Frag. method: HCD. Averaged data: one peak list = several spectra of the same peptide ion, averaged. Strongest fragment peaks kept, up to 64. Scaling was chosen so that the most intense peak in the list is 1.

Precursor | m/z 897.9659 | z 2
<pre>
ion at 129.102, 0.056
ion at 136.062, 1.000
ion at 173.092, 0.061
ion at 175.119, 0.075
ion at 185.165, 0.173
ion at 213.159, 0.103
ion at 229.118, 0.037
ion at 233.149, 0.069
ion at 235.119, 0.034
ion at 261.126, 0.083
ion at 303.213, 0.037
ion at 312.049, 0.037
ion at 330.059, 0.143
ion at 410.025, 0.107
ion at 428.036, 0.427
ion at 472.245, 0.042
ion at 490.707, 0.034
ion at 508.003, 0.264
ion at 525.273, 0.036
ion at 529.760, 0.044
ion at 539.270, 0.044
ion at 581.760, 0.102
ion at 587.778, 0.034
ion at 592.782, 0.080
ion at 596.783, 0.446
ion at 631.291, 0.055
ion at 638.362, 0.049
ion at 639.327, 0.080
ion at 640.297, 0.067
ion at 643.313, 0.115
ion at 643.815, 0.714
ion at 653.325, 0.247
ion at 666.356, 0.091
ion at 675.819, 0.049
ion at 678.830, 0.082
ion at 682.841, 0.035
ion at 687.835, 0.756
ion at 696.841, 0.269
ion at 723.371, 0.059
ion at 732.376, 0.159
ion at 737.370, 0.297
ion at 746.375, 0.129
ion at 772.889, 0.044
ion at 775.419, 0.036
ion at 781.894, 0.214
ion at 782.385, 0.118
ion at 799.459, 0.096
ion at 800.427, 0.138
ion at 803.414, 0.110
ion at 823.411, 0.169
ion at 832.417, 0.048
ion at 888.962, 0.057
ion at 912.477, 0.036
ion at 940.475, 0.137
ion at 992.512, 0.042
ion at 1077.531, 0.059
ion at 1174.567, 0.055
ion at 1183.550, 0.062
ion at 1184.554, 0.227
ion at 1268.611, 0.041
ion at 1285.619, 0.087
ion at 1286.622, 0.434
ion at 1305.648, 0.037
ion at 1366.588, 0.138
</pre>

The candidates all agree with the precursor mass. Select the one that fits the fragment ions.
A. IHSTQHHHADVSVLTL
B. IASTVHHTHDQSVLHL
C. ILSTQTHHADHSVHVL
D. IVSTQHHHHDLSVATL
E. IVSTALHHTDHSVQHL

The answer is D, IVSTQHHHHDLSVATL. Matched b and y ions stand at 7 for A, 3 for B, 1 for C, 15 for D and 2 for E.

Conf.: 0.99
Ion assignments:
  233.149 y_2
  992.512 y_9
  213.159 b_2
  666.356 b_6
  803.414 b_7
  940.475 b_8
  1077.531 b_9
  539.270 b_9++
  596.783 b_10++
  1305.648 b_11
  653.325 b_11++
  696.841 b_12++
  746.375 b_13++
  781.894 b_14++
  832.417 b_15++
  587.778 b_10-H2O++
  687.835 b_12-H2O++
  737.370 b_13-H2O++
  772.889 b_14-H2O++
  823.411 b_15-H2O++
  185.165 a_2
  638.362 a_6
  775.419 a_7
  912.477 a_8
  888.962 precursor-H2O++
  782.385 b_14++ 13C